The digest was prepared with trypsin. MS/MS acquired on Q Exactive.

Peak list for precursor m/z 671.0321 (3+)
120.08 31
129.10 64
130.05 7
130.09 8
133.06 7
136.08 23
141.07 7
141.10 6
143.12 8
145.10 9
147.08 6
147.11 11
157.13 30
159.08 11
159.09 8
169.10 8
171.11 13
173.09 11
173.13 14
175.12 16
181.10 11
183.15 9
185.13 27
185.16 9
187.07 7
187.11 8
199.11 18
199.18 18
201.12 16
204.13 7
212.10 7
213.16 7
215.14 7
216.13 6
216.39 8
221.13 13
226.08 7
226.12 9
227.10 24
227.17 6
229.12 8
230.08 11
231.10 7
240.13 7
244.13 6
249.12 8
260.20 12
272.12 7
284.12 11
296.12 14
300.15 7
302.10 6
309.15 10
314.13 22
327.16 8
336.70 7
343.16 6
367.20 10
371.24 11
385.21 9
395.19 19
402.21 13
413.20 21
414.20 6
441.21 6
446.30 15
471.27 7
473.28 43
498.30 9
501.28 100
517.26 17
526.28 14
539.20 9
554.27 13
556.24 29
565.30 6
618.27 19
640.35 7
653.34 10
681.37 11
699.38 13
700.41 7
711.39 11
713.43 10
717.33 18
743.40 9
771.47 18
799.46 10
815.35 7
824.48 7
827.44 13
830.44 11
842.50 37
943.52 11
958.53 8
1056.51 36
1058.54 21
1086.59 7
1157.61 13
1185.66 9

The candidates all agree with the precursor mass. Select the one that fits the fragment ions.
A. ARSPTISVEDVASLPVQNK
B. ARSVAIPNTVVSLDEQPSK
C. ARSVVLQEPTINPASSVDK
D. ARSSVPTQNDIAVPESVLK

D fits best.

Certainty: 99%
What each peak is: 129.10: y1-H2O | 130.09: y1-NH3 | 147.11: y1 | 215.14: y4-NH3 2+ | 260.20: y2 | 296.12: PES-H2O internal | 300.15: DIA internal | 309.15: PTQ-H2O internal | 314.13: PES internal | 327.16: PTQ internal | 336.70: y6 2+ | 343.16: NDI internal | 385.21: SVPT internal | 402.21: b4 | 413.20: VPES internal | 414.20: NDIA internal | 446.30: y4 | 473.28: a5 | 501.28: b5 | 526.28: PESVL internal | 556.24: PTQND internal | 681.37: b7-H2O | 699.38: b7 | 771.47: y7 | 824.48: y8-H2O | 827.44: b8 | 842.50: y8 | 1056.51: b10